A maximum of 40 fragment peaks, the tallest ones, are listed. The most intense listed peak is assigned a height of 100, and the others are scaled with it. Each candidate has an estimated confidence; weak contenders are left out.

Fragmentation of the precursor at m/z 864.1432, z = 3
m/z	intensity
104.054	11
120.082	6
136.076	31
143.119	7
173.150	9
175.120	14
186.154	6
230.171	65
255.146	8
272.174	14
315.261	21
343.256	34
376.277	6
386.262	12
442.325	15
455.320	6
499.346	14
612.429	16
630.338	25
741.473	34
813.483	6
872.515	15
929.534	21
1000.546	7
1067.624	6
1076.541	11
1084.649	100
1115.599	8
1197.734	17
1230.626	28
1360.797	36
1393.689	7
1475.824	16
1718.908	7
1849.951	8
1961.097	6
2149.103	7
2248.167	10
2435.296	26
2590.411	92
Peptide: [TMT6plex]-IVGLEMGADDYLPK[TMT6plex]PFNPR (0.99)
Mods: a TMT 6/10/11-plex tag on the N-terminus and a TMT 6/10/11-plex tag on K14; Monoisotopic mass: 2589.4031 Da; Precursor error: +1.8 ppm; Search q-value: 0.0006; Species: Cupriavidus necator; Precursor neutral mass: 2589.408 Da
What each peak is:
175.120 y1
272.174 y2
630.338 y5
1084.649 y7
1197.734 y8
1360.797 y9
1475.824 y10
1718.908 y13
1849.951 y14
2149.103 y17
2248.167 y18
343.256 b1
442.325 b2
499.346 b3
612.429 b4
741.473 b5
872.515 b6
929.534 b7
1115.599 b9
1230.626 b10
1393.689 b11
1961.097 b14
255.146 y2-NH3
1067.624 y7-NH3
315.261 a1
2590.411 prec
455.320 int(PK[TMT6plex])
813.483 int(PK[TMT6plex]PFN)
104.054 Imm-M
120.082 Imm-F
136.076 Imm-Y
230.171 tag ion

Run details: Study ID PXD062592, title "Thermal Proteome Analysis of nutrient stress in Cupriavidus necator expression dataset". The sample comes from Cupriavidus necator H16. Conditions of this sample: strain: H16; material: cells. The enzyme used for digestion was trypsin. Acquired on Q Exactive. Fragment m/z values are singly charged equivalents where a charge could be assigned, and as recorded otherwise.